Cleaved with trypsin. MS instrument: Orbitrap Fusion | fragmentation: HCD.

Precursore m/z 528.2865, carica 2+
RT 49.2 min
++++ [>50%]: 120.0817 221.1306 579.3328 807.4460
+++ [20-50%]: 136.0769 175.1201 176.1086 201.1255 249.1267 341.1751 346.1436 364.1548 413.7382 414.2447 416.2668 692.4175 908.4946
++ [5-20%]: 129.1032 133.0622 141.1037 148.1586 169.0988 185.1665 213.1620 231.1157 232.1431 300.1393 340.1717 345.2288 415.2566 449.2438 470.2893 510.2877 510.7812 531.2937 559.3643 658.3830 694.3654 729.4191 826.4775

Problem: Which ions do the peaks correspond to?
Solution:
Imm-F	120.08
Imm-Y	136.08
y1+	175.12
a2+	221.13
b2-H2O+	231.12
y2+	232.14
b2+	249.13
y3+	345.23
b3-H2O+	346.14
b3+	364.15
y4+	416.27
y5+	579.33
y6+	692.42
y7+	807.45
y8+	908.49

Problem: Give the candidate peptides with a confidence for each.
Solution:
1. FTDIYAIGR (prob. 0.99)

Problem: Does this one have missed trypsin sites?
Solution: Count: 0.

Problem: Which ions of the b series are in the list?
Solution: b2 and b3.

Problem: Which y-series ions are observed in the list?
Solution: y1, y2, y3, y4, y5, y6, y7 and y8.

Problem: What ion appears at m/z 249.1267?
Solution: m/z 249.1267 is identified as b2+, representing the first 2 residues (FT), charge 1+.